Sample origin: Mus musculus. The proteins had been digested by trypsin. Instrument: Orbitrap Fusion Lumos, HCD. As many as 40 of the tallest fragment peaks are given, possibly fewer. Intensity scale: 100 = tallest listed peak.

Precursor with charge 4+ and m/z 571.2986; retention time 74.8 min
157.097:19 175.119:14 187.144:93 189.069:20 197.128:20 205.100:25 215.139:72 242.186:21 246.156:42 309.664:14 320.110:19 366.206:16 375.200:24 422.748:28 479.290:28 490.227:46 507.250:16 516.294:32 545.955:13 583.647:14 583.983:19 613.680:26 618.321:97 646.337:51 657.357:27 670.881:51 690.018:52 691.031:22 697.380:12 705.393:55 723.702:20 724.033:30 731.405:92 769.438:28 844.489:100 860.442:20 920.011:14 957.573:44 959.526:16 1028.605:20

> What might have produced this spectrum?
LTMGMLKS[Phospho]PNTAILIKDEAR (99%)

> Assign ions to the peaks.
y1 (175.12); a2 (187.14); MG internal (189.07); b2-H2O (197.13); b2 (215.14); LK internal (242.19); y2 (246.16); y5++ (309.66); MGM internal (320.11); y6++ (366.21); y3 (375.20); y7++ (422.75); y8++ (479.29); y4 (490.23); y14+++ (545.96); y15+++ (583.65); y15+++ isotope (583.98); y5 (618.32); y17+++ (646.34); y12++ (670.88); y18+++ (690.02); y13-H3PO4++ (705.39); y19+++ (723.70); y19+++ isotope (724.03); y6 (731.41); y14-H3PO4++ (769.44); y7 (844.49); y17-H3PO4++ (920.01); y8 (957.57); y9 (1028.61)

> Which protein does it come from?
SRC kinase signaling inhibitor 1 (Srcin1, Q9QWI6), residues 286 to 305.

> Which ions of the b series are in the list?
b2.